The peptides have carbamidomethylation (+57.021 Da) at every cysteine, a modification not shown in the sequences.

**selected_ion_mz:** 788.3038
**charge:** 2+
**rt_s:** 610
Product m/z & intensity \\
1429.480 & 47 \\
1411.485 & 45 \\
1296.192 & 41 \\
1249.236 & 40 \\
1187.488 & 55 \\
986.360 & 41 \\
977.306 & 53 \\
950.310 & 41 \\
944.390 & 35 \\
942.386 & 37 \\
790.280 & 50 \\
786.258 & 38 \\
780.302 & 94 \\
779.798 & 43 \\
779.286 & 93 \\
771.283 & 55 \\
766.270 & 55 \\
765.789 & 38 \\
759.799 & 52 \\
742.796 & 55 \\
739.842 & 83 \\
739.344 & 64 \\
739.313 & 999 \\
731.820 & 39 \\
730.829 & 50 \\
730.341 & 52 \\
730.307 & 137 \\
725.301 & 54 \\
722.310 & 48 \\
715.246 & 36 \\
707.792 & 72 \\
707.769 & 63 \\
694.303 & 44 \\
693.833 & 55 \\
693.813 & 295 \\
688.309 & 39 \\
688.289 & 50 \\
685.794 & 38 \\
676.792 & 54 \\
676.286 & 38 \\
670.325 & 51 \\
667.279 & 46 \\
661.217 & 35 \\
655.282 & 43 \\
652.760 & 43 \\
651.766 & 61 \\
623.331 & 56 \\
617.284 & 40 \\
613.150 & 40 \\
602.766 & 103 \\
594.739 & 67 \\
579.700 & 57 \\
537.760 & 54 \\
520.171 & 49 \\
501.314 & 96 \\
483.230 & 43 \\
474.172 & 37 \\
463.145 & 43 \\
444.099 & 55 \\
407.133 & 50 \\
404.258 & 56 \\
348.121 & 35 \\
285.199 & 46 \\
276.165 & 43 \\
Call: GSEMDNNCS(ph)PTRK
Probability: 0.99
PTMs: phosphorylation on S9; Molecular formula: C56H95N20O27PS2; Calculated mass: 1574.5855 Da; Matched intensity: 41%; Protein's organism: Homo sapiens; Stretches of unproven order: S2-D5, N7-S9, T11-R12
Explained peaks:
ion	m/z
SEM internal	348.121
y3+	404.258
SEMD internal	463.145
y4+	501.314
b5+	520.171
y10-H3PO4++	602.766
y11-H3PO4++	667.279
y11-NH3++	707.769
b12++	715.246
precursor-H3PO4++	739.313
y12++	759.799
precursor-H2O++	779.286
y7+	942.386
b9-H3PO4+	977.306
b12-H2O+	1411.485
b12+	1429.480

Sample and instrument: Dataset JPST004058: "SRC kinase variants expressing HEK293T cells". Origin (species): Homo sapiens. Sample details: strain: HEK293T; material: cell lysate; extract: TiO2 phosphopeptide enrichment. Digestion of the proteins employed trypsin.